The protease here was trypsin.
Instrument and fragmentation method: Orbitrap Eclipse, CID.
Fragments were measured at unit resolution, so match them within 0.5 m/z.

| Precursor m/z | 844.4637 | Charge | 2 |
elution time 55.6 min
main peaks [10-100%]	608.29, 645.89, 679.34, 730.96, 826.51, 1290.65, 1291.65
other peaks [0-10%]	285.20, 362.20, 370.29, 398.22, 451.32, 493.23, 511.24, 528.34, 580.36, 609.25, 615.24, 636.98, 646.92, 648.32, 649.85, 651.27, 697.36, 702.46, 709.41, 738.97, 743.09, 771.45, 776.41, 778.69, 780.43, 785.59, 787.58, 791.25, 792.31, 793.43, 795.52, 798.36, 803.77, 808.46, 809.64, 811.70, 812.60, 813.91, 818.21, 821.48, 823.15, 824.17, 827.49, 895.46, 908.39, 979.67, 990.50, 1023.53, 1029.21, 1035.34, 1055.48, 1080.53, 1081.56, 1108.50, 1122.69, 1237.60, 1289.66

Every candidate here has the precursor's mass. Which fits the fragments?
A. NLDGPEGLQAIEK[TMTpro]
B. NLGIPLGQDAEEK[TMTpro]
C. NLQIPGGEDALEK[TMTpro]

Choice B (NLGIPLGQDAEEK[TMTpro]). Compare the matched b and y ions: 6 for A, 20 for B and 8 for C.

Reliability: very strong, 99%
Peak annotations:
285.20: b3
370.29: a4
398.22: b4
451.32: y1
580.36: y2
608.29: b6
609.25: b6 iso1
645.89: y9(2+)
702.46: y10(2+)
709.41: y3
730.96: y11(2+)
780.43: y4
787.58: y12(2+)
895.46: y5
1023.53: y6
1080.53: y7
1081.56: y7 iso1
1237.60: b12
1290.65: y9
1291.65: y9 iso1